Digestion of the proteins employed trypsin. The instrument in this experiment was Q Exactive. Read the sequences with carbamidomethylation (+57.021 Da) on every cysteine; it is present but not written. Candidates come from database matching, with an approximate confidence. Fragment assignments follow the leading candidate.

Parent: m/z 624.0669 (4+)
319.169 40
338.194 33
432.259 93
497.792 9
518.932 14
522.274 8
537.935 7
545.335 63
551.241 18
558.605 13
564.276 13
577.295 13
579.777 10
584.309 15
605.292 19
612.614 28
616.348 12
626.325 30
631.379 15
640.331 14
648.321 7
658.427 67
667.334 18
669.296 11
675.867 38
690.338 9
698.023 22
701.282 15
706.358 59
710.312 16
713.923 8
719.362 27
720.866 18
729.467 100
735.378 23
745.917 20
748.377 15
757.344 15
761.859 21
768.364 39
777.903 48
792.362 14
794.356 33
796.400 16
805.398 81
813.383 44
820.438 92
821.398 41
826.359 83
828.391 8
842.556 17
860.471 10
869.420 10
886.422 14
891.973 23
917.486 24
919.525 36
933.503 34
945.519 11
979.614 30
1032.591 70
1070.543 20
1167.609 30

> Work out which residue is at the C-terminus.
Arginine (R)

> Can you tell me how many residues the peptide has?
21 residues long.

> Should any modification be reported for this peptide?
Yes. Reportable: oxidation on M6 and oxidation on M9.

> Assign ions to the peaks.
319.169 -> y3, 432.259 -> y4, 545.335 -> y5, 551.241 -> b13^3, 564.276 -> b5, 612.614 -> b15^3, 658.427 -> y6, 713.923 -> y13-64^2, 719.362 -> y18^3, 729.467 -> y7, 745.917 -> y13^2, 748.377 -> y19^3, 826.359 -> b13^2, 842.556 -> y8, 891.973 -> y15^2, 979.614 -> y9

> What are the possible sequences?
LHSPEM(ox)YEM(ox)IHNHLALILGSR
Estimated confidence: very high

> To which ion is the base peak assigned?
You are looking at y7 at m/z 729.467, which corresponds to the last 7 residues (ALILGSR), charge 1+.